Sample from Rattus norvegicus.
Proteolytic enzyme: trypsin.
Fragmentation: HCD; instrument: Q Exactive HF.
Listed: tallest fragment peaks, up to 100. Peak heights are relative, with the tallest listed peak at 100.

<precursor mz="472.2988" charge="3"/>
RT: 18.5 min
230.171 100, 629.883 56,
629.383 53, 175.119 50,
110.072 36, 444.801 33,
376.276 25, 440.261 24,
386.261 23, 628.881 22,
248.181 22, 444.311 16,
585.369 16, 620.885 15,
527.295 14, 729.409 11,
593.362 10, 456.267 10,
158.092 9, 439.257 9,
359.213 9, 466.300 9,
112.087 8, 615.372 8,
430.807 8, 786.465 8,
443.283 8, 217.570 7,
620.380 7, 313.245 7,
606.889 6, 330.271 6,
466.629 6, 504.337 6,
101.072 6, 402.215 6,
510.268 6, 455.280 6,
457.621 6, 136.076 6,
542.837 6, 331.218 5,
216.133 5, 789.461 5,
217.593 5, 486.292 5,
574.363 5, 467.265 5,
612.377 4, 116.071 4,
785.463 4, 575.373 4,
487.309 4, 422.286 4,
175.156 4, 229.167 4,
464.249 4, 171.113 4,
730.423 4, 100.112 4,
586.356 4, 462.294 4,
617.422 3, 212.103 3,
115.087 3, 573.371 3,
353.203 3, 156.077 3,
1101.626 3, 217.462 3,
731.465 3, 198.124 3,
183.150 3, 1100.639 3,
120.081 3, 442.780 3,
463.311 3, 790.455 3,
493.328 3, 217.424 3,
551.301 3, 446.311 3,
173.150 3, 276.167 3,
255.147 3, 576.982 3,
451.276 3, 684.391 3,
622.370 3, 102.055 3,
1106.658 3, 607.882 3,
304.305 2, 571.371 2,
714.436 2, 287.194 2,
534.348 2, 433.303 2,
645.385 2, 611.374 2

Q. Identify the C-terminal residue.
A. It is arginine (R).

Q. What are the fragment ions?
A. {"y1": 175.12, "y5": 527.30, "y6++": 442.78, "y7++": 486.29, "y8++": 542.84, "b1": 331.22, "b4++": 444.80, "b5++": 493.33, "b7++": 585.37, "b8++": 620.89, "y1-NH3": 158.09, "y5-NH3": 510.27, "y5-H2O++": 255.15, "b8-NH3++": 612.38, "immonium R-NH3": 112.09, "intact tag": 230.17}

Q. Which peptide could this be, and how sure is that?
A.
1) [+229.1629]-TLSK[+229.1629]PPSAR, 0.99